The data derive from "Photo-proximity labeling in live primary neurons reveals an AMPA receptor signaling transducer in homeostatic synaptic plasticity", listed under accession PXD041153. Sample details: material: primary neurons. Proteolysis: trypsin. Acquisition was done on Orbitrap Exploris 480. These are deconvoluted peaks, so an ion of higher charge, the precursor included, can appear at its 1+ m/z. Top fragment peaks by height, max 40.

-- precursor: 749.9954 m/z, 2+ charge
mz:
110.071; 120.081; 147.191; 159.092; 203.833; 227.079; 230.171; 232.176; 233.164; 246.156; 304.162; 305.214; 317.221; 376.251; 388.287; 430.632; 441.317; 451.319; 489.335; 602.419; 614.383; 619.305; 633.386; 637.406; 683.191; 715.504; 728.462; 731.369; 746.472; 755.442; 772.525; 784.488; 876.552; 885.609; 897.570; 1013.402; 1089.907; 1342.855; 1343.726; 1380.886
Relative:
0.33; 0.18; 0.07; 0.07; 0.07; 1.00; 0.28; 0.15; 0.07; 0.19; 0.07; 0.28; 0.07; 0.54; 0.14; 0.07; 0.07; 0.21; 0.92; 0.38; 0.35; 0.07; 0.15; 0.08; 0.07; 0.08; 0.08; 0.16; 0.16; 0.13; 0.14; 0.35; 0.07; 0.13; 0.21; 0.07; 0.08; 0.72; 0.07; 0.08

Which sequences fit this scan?
(tmtpro)-ALILGIYK(tmtpro)
Posterior probability: 99%

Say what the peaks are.
489.335 b2, 376.251 b1, 602.419 b3, 784.488 y4, 614.383 y2, 305.214 intact tag, 897.570 y5, 451.319 y1, 772.525 b5, 885.609 b6, 715.504 b4

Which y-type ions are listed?
y1, y2, y4 and y5.

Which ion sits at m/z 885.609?
Ion: b6. m/z: 885.609. Corresponds to the first 6 residues (ALILGI), charge 1+.

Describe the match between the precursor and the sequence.
Error -1.2 ppm vs. calculated m/z 749.9963.

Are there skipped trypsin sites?
Count: 0.